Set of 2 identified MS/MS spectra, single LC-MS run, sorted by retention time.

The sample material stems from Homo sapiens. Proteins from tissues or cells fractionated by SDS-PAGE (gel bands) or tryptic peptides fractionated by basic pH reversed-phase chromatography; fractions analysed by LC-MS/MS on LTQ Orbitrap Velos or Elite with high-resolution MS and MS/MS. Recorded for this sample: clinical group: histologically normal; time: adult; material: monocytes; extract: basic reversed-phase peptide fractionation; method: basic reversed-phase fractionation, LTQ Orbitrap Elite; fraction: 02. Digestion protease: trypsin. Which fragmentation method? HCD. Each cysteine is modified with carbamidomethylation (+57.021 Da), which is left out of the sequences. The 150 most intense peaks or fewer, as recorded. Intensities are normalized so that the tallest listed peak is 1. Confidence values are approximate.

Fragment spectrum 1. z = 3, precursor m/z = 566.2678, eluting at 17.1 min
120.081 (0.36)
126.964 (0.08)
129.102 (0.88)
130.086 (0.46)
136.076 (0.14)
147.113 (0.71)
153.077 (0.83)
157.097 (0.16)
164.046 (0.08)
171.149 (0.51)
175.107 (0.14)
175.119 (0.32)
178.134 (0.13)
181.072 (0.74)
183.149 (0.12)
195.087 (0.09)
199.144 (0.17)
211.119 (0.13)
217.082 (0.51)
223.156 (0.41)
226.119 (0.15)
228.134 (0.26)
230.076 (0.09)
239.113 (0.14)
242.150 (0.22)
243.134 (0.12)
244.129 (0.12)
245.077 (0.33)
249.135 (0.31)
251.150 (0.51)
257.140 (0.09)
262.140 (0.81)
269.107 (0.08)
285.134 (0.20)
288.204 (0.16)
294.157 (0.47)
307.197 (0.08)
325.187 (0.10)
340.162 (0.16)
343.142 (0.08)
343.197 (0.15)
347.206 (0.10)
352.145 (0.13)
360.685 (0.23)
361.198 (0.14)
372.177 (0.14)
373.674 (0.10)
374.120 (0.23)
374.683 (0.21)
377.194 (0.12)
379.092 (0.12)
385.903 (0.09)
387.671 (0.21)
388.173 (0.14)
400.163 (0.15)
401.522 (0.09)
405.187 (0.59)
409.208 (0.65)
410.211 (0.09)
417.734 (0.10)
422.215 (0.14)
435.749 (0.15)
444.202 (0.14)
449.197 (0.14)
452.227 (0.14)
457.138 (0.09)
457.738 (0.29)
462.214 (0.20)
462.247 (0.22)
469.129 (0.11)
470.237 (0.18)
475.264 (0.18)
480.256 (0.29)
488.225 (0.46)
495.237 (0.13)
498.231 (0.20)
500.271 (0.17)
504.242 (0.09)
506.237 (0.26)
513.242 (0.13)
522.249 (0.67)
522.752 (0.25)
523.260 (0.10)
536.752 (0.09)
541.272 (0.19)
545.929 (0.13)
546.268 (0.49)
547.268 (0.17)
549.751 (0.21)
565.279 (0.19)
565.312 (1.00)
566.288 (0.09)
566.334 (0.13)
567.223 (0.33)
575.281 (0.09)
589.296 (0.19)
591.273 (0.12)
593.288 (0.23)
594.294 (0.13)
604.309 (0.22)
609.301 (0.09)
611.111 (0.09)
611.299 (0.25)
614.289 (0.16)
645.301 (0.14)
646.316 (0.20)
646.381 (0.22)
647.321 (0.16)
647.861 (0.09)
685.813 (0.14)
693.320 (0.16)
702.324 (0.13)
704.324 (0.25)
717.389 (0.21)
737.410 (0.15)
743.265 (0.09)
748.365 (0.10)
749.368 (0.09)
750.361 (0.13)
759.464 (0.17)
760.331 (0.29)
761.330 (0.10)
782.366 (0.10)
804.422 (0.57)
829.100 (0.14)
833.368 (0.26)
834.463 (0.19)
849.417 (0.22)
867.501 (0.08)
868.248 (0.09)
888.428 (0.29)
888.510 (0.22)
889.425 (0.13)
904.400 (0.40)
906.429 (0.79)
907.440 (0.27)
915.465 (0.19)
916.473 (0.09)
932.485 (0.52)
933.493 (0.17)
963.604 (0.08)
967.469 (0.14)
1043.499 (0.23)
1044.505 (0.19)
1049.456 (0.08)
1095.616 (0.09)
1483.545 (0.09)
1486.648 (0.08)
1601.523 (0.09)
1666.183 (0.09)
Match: [Carbamyl]-HLQTMHGTTTHFDK
Probability correct: 0.99
PTMs: carbamylation on the N-terminus; Monoisotopic mass: 1695.7787 Da; Backbone bonds with an ion: 11 of 13; From protein: Receptor-type tyrosine-protein phosphatase epsilon (PTPRE, P23469)
Peak identities: {"129.10": "y1-H2O", "153.08": "a1", "262.14": "y2", "906.43": "y8", "181.07": "b1", "147.11": "y1", "522.25": "y9++", "409.21": "y3", "405.19": "b3-NH3", "546.27": "y4", "294.16": "b2", "130.09": "y1-NH3", "120.08": "F immonium", "888.43": "y8-H2O", "907.44": "y8 isotope", "506.24": "b4-NH3", "522.75": "y9++ isotope", "1043.50": "y9", "849.42": "y7", "374.68": "y6++", "387.67": "b6-NH3++", "1044.51": "y9 isotope", "547.27": "y4 isotope", "693.32": "y12-H2O++", "340.16": "internal TTH", "343.20": "internal LQT", "400.16": "internal HFD", "388.17": "b6-NH3++ isotope", "422.22": "b3", "702.32": "y12++", "513.24": "y9-H2O++", "889.43": "y8-H2O isotope", "244.13": "y2-H2O", "748.37": "y6", "325.19": "internal LQT-H2O", "749.37": "y6 isotope", "410.21": "y3 isotope"}

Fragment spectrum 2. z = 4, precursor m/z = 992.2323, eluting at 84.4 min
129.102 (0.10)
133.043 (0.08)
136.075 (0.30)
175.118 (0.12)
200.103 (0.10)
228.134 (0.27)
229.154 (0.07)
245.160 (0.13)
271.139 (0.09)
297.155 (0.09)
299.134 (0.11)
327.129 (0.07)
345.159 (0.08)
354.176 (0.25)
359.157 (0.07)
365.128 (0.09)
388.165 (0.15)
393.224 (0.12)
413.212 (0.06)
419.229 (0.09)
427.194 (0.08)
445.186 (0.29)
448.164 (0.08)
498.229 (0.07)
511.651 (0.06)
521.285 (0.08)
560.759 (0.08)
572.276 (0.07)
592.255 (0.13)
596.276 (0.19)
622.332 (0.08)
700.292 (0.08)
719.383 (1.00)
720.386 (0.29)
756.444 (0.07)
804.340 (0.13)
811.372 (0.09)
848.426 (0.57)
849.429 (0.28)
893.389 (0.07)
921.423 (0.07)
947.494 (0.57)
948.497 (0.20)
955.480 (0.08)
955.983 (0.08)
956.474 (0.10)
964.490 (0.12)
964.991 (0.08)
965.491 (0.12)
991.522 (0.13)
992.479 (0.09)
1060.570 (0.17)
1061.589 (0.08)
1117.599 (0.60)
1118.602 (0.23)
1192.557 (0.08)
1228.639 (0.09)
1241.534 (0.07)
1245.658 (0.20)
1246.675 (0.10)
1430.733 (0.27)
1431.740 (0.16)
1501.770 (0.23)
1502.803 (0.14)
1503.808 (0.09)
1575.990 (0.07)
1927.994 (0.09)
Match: [Carbamyl]-ALCGFTEAAAQAAYLVGVSDPNSQAGQQGLVEPTQFAR
Probability correct: 0.90
PTMs: carbamylation on the N-terminus; Monoisotopic mass: 3964.9014 Da; Backbone bonds with an ion: 18 of 37; From protein: Talin-1 (TLN1, Q9Y490)
Peak identities: {"719.38": "y6", "1117.60": "y10", "848.43": "y7", "947.49": "y8", "136.08": "Y immonium", "445.19": "b4", "720.39": "y6 isotope", "849.43": "y7 isotope", "1430.73": "y13", "228.13": "b2", "1501.77": "y14", "1118.60": "y10 isotope", "1245.66": "y11", "948.50": "y8 isotope", "1060.57": "y9", "1431.74": "y13 isotope", "388.17": "b3", "804.34": "b7-H2O", "592.26": "b5", "393.22": "y3", "964.49": "y18++", "175.12": "y1", "965.49": "y18++ 2nd isotope", "299.13": "internal PNS", "200.10": "internal AQ", "271.14": "internal AAQ", "365.13": "internal CGF", "1228.64": "y11-NH3", "419.23": "internal AAYL", "521.29": "y4", "133.04": "C(cam) immonium", "964.99": "y18++ isotope", "427.19": "internal PNSQ", "622.33": "y5", "955.48": "y18-H2O++", "955.98": "y18-H2O++ isotope", "893.39": "b8", "327.13": "internal DPN", "359.16": "internal GVSD", "498.23": "internal PNSQA"}